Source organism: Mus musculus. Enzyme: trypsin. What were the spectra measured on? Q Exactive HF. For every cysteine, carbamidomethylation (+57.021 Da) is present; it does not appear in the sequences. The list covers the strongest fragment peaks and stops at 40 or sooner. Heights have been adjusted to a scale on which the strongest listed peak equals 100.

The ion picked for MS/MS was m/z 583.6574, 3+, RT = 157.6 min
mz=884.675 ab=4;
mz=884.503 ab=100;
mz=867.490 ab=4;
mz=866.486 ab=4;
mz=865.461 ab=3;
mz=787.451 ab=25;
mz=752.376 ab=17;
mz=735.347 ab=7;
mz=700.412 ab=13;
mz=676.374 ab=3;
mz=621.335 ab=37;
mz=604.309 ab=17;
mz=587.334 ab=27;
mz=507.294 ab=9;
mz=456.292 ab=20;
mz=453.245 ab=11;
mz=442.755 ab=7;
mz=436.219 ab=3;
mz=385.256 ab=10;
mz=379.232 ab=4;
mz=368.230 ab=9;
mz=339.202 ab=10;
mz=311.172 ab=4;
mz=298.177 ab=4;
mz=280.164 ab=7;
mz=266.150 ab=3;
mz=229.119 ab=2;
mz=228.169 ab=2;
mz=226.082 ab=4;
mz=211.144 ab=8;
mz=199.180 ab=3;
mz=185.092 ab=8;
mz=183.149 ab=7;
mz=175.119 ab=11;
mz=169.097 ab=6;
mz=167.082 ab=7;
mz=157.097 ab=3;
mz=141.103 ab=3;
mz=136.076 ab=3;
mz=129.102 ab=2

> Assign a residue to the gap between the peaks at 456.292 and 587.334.
That is a gap of 131.042, so it matches methionine (M) (residue mass 131.040).

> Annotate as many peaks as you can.
y8 at 884.503, b6 at 621.335, y5 at 587.334, y7 at 787.451, y4 at 456.292, b6-NH3 at 604.309, b7 at 752.376, y6 at 700.412, PLQN internal at 453.245, y1 at 175.119, y3 at 385.256, PLQ internal at 339.202, b5 at 507.294, y3-NH3 at 368.230, PS internal at 185.092, PL internal at 211.144, PL-CO internal at 183.149, PS-H2O internal at 167.082, y8++ at 442.755, b7-NH3 at 735.347, LPS-H2O internal at 280.164, b2 at 169.097, y8-H2O M+1 at 867.490, b4 at 379.232, y8-H2O at 866.486, LPS internal at 298.177, b8 at 865.461, PS-CO internal at 157.097, a2 at 141.103, b3 at 266.150

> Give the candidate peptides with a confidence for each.
1) PAPLQNMLPSLMAPLR: very strong, 99%

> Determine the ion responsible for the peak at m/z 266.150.
Assignment for m/z 266.150: b3, i.e. the first 3 residues (PAP), charge 1+.